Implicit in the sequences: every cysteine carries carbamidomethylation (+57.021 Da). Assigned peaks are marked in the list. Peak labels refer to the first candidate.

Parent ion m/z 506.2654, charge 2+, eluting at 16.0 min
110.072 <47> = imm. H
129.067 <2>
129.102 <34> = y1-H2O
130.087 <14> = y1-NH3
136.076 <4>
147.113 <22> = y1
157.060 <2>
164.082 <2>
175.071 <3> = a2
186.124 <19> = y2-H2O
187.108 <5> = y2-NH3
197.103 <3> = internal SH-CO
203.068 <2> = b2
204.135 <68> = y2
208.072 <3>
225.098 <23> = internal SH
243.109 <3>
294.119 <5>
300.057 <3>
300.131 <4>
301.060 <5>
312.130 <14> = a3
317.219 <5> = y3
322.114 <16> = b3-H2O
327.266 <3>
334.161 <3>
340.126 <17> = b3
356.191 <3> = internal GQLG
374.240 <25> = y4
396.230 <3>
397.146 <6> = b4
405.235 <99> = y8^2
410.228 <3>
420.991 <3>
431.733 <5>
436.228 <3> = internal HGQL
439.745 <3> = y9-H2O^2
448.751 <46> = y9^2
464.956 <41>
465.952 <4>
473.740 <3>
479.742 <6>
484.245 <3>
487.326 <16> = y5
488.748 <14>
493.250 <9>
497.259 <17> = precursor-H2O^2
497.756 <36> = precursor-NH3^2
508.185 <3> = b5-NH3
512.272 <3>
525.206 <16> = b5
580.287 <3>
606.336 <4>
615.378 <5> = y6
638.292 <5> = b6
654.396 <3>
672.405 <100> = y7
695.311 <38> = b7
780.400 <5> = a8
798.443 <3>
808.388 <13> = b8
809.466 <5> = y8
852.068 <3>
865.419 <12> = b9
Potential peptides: {"N(deam)SHGQLGLGK": "very strong"}
PTMs: deamidation on N1
Molecular formula: C42H70N14O15
Error: +1.7 ppm
Observed mass: 1010.516 Da
Order not fixed by the main ion series: none

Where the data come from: The specimen is from Homo sapiens. Digestion of the proteins employed trypsin. Fragmentation mode: HCD.